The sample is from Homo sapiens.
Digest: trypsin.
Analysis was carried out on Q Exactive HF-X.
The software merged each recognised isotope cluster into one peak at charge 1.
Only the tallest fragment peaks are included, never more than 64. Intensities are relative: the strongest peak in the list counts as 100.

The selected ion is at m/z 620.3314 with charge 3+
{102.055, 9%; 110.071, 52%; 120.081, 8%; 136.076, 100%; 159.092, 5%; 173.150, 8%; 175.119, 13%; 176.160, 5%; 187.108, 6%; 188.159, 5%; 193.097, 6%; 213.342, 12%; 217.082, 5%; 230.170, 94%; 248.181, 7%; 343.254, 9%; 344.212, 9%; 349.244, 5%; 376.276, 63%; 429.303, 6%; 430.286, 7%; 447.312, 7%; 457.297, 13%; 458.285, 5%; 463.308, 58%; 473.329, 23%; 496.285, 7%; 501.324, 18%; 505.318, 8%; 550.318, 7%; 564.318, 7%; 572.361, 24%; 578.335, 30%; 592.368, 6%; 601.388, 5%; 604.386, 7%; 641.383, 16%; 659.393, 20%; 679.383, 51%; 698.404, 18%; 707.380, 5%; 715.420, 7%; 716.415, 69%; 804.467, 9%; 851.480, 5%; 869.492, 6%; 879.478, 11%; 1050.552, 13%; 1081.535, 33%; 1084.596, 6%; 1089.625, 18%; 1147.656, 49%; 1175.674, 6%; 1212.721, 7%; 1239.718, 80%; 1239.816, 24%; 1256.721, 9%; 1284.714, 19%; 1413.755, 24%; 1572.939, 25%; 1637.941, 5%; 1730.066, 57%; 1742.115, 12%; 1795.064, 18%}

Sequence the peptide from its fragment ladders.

A precursor at m/z 620.3314 with charge 3+ means a neutral mass of 1857.972 Da.

y ions: C-terminus first, starting mass water plus a proton (19.018):
y1 376.276: +357.258 = K(+229.16)
y2 463.308: +87.032 = S
y3 578.335: +115.027 = D
y4 679.383: +101.048 = T
Gap between the last y ion and the whole peptide (MH+): 1179.60 = a stretch that the mass alone does not identify

Starting from a proton (1.007), the b series reads from the N-terminus:
b1 343.254: +342.247 = L/I with the terminal +229.16
b2 430.286: +87.032 = S
b3 501.324: +71.038 = A
b4 572.361: +71.037 = A
b5 659.393: +87.032 = S
b6 716.415: +57.022 = G
b7 879.478: +163.063 = Y
b9 1081.535: +202.057 = a gap that could be D + S

Across the two ladders, b 1081.535 to the complement of y 679.383: 99.07 = V

That gives (+229.16)-LSAASGY{202.057}VTDSK(+229.16); these steps do not settle the rest. L is written for L/I.

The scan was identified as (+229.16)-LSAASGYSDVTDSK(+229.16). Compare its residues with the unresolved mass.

- SD: calculated 202.059, observed 202.057
Whole peptide: calculated 1857.973 Da, measured 1857.972.

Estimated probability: 0.99
Labelled peaks: 376.28 y1, 463.31 y2, 578.34 y3, 679.38 y4, 343.25 b1, 430.29 b2, 501.32 b3, 572.36 b4, 659.39 b5, 716.42 b6, 879.48 b7, 1081.54 b9, 641.38 b5-H2O, 698.40 b6-H2O, 473.33 a3, 851.48 a7, 217.08 internal-TD, 136.08 immonium Y, 230.17 whole tag